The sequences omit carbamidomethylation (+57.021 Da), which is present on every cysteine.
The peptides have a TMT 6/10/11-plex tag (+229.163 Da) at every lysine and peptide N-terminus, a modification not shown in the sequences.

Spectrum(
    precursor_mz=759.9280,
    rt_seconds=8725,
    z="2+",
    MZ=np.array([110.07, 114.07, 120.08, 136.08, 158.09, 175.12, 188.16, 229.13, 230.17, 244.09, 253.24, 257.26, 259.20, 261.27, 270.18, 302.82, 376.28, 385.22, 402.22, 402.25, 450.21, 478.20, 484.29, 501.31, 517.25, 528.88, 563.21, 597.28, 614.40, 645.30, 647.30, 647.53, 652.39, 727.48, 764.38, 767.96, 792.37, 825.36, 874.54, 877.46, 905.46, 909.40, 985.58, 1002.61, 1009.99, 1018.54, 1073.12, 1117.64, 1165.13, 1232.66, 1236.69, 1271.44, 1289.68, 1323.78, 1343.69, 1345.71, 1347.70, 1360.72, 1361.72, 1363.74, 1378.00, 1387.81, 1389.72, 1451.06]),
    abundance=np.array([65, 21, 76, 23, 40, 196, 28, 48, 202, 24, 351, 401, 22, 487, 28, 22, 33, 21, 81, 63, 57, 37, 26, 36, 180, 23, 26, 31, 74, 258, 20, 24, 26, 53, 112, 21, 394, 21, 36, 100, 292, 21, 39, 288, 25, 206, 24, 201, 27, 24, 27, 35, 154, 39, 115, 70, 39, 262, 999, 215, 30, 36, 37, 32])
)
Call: GDDQFILVGVAR
Confidence: almost certain, 99%
Not ruled out: none found
Mods: only the fixed ones
Formula: C65[13C]4H112N17[15N]O20
Calculated monoisotopic mass: 1517.8405 Da
Mass error: +0.6 ppm
Bond coverage: 9 of 11
Measured neutral mass: 1517.841 Da
Residues the ladder does not order: G9-A11
Peak identities: 175.12 [y1], 402.25 [y4], 501.31 [y5], 614.40 [y6], 727.48 [y7], 874.54 [y8], 1002.61 [y9], 1117.64 [y10], 1232.66 [y11], 402.22 [b2], 517.25 [b3], 645.30 [b4], 792.37 [b5], 905.46 [b6], 1018.54 [b7], 158.09 [y1-NH3], 229.13 [y2-NH3], 385.22 [y4-NH3], 484.29 [y5-NH3], 985.58 [y9-NH3], 259.20 [a1], 764.38 [a5], 877.46 [a6], 270.18 [int. LVG], 120.08 [imm F], 230.17 [intact tag]

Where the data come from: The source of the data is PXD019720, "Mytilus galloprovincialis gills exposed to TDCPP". This one is from Mytilus galloprovincialis. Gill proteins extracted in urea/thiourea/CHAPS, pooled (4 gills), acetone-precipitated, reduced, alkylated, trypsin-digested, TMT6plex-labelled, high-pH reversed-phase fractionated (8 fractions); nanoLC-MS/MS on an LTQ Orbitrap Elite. Sample details: run type: fraction series; material: gills; mixed conditions: control, solvent control (acetone) and TDCPP 10 µg/L at 7 and 28 days; extract: high pH reversed-phase peptide fraction; fraction: fraction 4. Digested with trypsin. The mass spectrometer was LTQ Orbitrap Elite.